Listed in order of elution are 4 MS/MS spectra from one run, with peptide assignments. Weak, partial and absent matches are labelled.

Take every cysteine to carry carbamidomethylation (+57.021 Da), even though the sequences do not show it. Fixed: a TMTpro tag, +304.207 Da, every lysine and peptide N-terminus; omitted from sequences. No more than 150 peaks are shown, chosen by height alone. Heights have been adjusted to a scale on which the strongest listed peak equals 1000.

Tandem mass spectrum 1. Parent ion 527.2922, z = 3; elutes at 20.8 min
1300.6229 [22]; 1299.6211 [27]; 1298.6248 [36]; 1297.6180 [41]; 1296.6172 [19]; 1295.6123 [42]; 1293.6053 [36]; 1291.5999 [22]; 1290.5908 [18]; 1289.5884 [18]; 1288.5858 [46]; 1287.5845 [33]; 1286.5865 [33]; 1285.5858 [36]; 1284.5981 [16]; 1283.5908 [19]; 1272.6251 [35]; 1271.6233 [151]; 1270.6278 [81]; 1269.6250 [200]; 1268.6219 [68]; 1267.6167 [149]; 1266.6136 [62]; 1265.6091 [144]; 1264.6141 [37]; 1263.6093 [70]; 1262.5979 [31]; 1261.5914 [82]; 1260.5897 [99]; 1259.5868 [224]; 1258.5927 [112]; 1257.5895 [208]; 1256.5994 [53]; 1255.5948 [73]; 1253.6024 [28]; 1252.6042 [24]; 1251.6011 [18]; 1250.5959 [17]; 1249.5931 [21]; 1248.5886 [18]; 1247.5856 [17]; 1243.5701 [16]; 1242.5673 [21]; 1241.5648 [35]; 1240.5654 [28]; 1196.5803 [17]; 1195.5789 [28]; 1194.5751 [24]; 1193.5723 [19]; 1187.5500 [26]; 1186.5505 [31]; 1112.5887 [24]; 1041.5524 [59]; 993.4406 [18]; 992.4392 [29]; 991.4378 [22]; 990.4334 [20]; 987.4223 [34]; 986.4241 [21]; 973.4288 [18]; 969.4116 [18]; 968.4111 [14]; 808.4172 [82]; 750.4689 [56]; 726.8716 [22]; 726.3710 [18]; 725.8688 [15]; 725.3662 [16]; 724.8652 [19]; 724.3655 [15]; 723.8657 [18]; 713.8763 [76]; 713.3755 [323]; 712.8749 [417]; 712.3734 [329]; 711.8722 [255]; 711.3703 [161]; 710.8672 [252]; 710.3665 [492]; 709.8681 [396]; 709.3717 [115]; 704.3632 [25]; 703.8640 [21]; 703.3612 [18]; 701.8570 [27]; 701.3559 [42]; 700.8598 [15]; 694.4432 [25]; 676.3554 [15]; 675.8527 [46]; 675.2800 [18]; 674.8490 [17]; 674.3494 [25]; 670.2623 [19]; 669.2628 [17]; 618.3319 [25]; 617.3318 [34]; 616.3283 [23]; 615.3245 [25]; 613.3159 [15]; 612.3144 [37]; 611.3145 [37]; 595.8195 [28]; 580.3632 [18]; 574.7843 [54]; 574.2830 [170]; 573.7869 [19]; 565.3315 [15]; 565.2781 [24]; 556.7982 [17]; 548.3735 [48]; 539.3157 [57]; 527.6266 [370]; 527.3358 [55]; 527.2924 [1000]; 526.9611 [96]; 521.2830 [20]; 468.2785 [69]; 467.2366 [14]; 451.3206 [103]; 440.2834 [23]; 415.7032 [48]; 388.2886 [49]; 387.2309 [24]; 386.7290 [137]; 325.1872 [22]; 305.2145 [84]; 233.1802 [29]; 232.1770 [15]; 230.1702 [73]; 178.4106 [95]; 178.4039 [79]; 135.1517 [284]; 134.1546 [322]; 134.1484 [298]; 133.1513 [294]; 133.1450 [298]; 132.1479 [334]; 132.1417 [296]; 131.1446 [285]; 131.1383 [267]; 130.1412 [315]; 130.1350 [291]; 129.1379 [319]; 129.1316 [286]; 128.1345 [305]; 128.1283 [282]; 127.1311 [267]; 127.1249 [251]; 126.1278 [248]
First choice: YAPGDAVEK plus a sodium ion in place of a proton (+21.982 Da), site not determined
Confidence: unlikely
Runners-up: none found
Observed mass: 1578.855 Da
Interpreted peaks: y(1) at 451.32 | y(2) at 580.36 | y(4) at 750.47 | y(7) at 1041.55 | y(7) 2+ at 521.28 | y(8) at 1112.59 | y(8) 2+ at 556.80 | b(1) at 468.28 | b(2) at 539.32 | a(1) at 440.28 | precursor 3+ at 527.29 | cleaved tag at 305.21 | reporter at 126.13 | reporter at 127.12 | reporter at 127.13 | reporter at 128.13 | reporter at 128.13 | reporter at 129.13 | reporter at 129.14 | reporter at 130.14 | reporter at 130.14 | reporter at 131.14 | reporter at 131.14 | reporter at 132.14 | reporter at 132.15 | reporter at 133.15 | reporter at 133.15 | reporter at 134.15 | reporter at 134.15 | reporter at 135.15 | precursor 3+ M+1 at 527.63

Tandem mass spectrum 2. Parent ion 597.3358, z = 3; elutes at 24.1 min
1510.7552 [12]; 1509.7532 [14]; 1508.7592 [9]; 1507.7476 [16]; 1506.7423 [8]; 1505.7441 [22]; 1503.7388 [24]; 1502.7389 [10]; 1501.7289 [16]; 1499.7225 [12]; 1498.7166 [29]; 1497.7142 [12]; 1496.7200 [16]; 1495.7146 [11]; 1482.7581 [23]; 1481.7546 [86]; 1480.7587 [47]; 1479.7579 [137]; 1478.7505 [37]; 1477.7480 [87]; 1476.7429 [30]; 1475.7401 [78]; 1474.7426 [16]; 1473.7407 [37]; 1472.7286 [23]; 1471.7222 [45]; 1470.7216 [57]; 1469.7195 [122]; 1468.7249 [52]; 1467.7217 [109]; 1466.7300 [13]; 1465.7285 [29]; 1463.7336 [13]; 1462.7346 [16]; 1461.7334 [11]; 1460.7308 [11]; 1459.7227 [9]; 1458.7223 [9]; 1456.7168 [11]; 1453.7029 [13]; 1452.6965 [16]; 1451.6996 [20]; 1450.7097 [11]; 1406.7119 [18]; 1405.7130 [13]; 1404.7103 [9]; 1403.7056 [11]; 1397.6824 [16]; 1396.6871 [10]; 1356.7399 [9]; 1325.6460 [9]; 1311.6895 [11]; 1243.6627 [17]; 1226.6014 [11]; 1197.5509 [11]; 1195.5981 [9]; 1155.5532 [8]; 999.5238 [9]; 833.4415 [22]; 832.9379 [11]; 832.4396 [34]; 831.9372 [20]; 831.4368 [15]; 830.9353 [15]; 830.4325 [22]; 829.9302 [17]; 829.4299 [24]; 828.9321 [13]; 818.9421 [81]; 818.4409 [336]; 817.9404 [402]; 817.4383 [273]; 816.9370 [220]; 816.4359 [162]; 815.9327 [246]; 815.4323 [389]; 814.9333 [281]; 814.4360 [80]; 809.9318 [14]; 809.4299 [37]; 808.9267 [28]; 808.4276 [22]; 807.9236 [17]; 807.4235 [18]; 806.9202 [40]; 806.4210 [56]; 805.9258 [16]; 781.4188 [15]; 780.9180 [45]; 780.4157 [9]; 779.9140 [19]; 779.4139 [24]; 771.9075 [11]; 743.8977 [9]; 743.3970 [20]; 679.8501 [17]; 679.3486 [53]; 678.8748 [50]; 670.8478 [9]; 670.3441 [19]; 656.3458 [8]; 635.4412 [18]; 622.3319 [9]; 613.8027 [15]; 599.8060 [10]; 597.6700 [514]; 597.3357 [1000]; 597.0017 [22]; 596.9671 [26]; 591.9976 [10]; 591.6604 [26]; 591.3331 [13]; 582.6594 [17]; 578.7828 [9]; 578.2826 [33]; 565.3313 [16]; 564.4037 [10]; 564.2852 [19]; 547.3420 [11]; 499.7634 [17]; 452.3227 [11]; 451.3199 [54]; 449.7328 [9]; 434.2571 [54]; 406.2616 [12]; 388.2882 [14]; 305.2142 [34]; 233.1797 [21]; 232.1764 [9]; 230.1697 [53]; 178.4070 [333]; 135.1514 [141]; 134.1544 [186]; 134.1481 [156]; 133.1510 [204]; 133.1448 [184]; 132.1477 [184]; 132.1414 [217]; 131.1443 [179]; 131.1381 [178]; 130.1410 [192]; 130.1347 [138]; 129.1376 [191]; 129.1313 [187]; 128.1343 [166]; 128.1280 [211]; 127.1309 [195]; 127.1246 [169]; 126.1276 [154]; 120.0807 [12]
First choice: EINTNQEALK, carrying a sodium ion in place of a proton (+21.982 Da) at an undetermined site
Confidence: unlikely
Runners-up: none found
Observed mass: 1788.986 Da
Interpreted peaks: y(1) at 451.32 | y(2) at 564.40 | y(3) at 635.44 | y(8) at 1243.66 | y(8) 2+ at 622.33 | y(9) at 1356.74 | y(9) 2+ at 678.87 | b(1) at 434.26 | b(2) at 547.34 | b(7) at 1155.55 | b(8) at 1226.60 | a(1) at 406.26 | precursor-H2O 3+ at 591.33 | precursor-NH3 3+ at 591.66 | precursor 3+ at 597.34 | cleaved tag at 305.21 | reporter at 126.13 | reporter at 127.12 | reporter at 127.13 | reporter at 128.13 | reporter at 128.13 | reporter at 129.13 | reporter at 129.14 | reporter at 130.13 | reporter at 130.14 | reporter at 131.14 | reporter at 131.14 | reporter at 132.14 | reporter at 132.15 | reporter at 133.14 | reporter at 133.15 | reporter at 134.15 | reporter at 134.15 | reporter at 135.15 | y(1) M+1 at 452.32 | precursor-NH3 3+ M+1 at 592.00 | precursor 3+ M+1 at 597.67

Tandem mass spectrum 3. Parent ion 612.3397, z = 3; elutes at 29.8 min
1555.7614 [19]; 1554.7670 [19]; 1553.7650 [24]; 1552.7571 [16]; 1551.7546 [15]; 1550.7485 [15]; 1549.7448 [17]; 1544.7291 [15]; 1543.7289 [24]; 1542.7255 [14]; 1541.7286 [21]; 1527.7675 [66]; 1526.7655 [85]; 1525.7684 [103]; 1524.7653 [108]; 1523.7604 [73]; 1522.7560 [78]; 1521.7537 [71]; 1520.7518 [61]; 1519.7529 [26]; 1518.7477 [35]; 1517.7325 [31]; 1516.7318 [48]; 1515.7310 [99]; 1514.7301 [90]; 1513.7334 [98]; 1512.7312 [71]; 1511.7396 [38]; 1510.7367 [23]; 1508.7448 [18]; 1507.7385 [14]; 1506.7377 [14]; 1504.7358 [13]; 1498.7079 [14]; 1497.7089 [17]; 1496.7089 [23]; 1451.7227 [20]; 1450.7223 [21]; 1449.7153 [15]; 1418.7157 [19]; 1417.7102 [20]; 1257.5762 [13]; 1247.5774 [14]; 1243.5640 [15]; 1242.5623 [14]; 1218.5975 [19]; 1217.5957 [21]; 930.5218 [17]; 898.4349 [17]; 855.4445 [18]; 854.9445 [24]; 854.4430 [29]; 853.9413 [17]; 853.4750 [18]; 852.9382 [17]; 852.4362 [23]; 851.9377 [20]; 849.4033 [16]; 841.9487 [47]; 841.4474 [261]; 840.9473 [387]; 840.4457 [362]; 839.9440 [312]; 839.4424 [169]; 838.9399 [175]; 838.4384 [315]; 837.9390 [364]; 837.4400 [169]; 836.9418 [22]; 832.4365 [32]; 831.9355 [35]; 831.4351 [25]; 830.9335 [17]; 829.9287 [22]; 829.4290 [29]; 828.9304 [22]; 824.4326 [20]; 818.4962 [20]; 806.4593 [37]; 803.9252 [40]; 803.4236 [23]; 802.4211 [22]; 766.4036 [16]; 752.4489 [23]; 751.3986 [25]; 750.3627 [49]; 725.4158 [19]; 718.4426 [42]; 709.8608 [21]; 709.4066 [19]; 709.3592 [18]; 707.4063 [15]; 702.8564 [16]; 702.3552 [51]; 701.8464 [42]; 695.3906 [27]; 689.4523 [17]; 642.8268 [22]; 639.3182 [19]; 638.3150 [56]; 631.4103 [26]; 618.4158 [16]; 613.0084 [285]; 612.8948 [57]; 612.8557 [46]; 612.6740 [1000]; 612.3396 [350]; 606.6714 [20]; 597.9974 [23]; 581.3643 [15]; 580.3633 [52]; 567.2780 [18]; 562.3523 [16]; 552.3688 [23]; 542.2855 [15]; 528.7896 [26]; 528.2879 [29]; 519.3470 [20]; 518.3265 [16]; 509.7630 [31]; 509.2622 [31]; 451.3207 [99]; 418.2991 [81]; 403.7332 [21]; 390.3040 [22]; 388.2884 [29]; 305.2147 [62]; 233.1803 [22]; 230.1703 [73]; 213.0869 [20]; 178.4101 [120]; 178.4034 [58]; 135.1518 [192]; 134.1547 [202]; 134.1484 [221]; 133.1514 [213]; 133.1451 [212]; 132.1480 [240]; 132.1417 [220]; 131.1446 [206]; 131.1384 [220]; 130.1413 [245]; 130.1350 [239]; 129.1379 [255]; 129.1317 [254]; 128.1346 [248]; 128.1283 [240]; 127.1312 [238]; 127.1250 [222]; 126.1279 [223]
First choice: LTVAENEAETK with a sodium ion in place of a proton (+21.982 Da) (unlocalised)
Confidence: possible
Runners-up: none found
Observed mass: 1833.997 Da
Interpreted peaks: y(1) at 451.32 | y(2) at 552.37 | y(4) at 752.45 | y(6) 2+ at 509.26 | y(8) at 1217.60 | y(10) at 1417.71 | y(10) 2+ at 709.36 | b(1) at 418.30 | b(2) at 519.35 | b(3) at 618.42 | b(4) at 689.45 | b(5) at 818.50 | a(1) at 390.30 | precursor 3+ at 612.34 | cleaved tag at 305.21 | reporter at 126.13 | reporter at 127.13 | reporter at 127.13 | reporter at 128.13 | reporter at 128.13 | reporter at 129.13 | reporter at 129.14 | reporter at 130.14 | reporter at 130.14 | reporter at 131.14 | reporter at 131.14 | reporter at 132.14 | reporter at 132.15 | reporter at 133.15 | reporter at 133.15 | reporter at 134.15 | reporter at 134.15 | reporter at 135.15 | y(6) 2+ M+1 at 509.76 | y(10) 2+ M+1 at 709.86 | y(8) M+1 at 1218.60 | y(10) M+1 at 1418.72

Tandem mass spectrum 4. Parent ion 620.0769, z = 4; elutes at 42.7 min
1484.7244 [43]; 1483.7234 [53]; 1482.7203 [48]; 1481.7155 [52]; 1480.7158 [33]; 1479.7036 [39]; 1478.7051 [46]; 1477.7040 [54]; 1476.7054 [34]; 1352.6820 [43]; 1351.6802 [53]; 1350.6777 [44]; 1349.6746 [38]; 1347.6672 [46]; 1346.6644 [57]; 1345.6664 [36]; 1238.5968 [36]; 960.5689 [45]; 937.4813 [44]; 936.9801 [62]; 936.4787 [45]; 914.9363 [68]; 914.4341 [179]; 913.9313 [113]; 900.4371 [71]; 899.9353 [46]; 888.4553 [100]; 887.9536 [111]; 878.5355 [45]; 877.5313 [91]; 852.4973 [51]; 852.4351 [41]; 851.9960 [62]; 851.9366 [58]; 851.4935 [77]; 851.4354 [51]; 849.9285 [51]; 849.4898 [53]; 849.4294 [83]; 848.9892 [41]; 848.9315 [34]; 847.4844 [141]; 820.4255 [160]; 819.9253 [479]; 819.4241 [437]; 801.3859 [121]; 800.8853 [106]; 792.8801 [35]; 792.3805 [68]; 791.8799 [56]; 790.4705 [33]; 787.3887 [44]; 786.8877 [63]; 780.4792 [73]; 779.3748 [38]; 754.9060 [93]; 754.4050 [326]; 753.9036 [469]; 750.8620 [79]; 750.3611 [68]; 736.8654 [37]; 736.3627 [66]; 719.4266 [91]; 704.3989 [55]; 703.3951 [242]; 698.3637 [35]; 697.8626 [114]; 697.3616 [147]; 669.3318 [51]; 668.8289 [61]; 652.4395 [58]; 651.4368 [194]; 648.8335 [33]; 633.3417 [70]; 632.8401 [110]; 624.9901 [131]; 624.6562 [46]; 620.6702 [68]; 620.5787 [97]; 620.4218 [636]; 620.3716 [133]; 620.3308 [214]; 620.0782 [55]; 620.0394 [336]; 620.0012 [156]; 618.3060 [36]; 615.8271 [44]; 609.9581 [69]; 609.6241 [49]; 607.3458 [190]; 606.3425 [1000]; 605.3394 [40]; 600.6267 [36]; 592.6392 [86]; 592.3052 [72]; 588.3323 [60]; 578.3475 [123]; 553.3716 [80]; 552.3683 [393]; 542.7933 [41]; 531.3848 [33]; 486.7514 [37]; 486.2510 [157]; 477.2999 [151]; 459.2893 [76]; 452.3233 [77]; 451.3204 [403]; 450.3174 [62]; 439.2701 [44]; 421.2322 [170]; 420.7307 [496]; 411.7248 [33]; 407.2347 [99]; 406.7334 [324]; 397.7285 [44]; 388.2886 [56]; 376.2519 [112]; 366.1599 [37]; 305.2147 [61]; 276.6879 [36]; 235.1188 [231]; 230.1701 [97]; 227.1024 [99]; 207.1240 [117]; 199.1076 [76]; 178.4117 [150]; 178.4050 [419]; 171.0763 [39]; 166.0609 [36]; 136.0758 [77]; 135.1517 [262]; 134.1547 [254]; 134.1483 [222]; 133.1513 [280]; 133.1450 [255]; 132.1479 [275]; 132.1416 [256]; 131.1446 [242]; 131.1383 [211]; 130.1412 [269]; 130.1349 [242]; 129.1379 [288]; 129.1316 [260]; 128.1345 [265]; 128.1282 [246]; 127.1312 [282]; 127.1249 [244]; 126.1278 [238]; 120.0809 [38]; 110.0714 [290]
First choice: unidentified
Observed mass: 2476.278 Da

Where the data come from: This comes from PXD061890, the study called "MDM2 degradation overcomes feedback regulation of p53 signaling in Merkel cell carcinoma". Taxon: Homo sapiens. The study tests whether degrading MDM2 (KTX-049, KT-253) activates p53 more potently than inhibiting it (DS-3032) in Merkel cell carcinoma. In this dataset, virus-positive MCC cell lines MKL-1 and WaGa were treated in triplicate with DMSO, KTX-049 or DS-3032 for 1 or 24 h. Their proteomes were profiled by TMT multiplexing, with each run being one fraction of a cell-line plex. The digestion used trypsin. Spectra were recorded on Orbitrap Fusion Lumos using HCD fragmentation.